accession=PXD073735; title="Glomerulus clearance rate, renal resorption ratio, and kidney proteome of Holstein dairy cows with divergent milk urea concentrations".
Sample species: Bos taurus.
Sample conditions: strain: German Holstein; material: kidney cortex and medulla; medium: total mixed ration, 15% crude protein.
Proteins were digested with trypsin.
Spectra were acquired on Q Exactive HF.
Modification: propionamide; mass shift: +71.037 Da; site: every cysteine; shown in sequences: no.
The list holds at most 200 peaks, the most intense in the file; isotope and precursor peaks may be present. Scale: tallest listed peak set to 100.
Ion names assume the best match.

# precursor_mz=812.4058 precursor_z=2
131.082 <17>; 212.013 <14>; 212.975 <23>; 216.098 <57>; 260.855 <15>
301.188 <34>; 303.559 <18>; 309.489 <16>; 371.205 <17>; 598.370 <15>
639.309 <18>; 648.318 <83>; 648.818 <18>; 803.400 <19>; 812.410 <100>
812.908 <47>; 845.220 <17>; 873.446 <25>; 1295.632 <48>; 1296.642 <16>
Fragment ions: 812.410 (parent^2); 648.318 (y12^2); 216.098 (b3); 1295.632 (y12); 812.908 (parent^2 isotope); 873.446 (y8); 803.400 (parent-18^2); 648.818 (y12^2 isotope); 639.309 (y12-18^2); 131.082 (a2); 371.205 (y3); 1296.642 (y12 isotope)
ID: SAGLPSHTSSISQHSK (90%)
Mods: none | Chemical formula: C67H110N22O25 | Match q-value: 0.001 | Protein: Alpha-ketoglutarate dehydrogenase component 4 (KGD4, P82908) | Protein positions: 42-57 | Species: Bos taurus | Observed mass: 1622.797 Da